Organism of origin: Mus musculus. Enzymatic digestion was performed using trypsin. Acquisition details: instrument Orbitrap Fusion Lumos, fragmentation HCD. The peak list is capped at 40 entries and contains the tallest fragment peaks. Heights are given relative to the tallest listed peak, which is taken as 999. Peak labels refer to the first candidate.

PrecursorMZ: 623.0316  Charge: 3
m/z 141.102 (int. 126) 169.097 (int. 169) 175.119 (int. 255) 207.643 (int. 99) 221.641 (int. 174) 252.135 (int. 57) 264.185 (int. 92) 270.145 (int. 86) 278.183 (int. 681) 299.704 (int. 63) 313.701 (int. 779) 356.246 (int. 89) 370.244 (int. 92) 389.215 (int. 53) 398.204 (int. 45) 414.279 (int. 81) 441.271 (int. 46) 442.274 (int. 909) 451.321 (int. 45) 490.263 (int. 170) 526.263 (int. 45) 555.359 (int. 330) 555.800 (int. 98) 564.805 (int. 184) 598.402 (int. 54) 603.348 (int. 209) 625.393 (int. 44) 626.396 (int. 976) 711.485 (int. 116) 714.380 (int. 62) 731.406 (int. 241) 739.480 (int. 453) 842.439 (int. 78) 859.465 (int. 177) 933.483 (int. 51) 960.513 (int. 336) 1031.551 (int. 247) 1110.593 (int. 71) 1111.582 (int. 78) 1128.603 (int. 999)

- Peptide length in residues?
  The peptide is 14 residues long.

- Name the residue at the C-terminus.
  Arginine, symbol R.

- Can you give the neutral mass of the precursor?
  That works out to 1866.073 Da: (m/z − 1.00728) × 3.

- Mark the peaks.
  141.102 → internal-PA-CO
169.097 → internal-PA
175.119 → y1
221.641 → b1++
252.135 → internal-PAT-H2O
270.145 → internal-PAT
278.183 → b2++
313.701 → b3++
370.244 → b4++
389.215 → y3
398.204 → internal-PATQ
414.279 → a1
442.274 → b1
490.263 → y4
526.263 → internal-PATQQ
555.359 → b2
555.800 → y10-H2O++
564.805 → y10++
598.402 → a3
603.348 → y5
626.396 → b3
711.485 → a4
714.380 → y6-NH3
731.406 → y6
739.480 → b4
842.439 → y7-NH3
859.465 → y7
960.513 → y8
1031.551 → y9
1110.593 → y10-H2O
1111.582 → y10-NH3
1128.603 → y10

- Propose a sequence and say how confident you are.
  (tmtpro)-HLAIPATQQLTVDR 0.99

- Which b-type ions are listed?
  b1, b2, b3 and b4.

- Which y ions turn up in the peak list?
  y1, y3, y4, y5, y6, y7, y8, y9 and y10.

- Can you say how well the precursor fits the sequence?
  Using the theoretical m/z of 623.0289, one obtains an error of +4.4 ppm.

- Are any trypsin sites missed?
  Missed cleavages: none.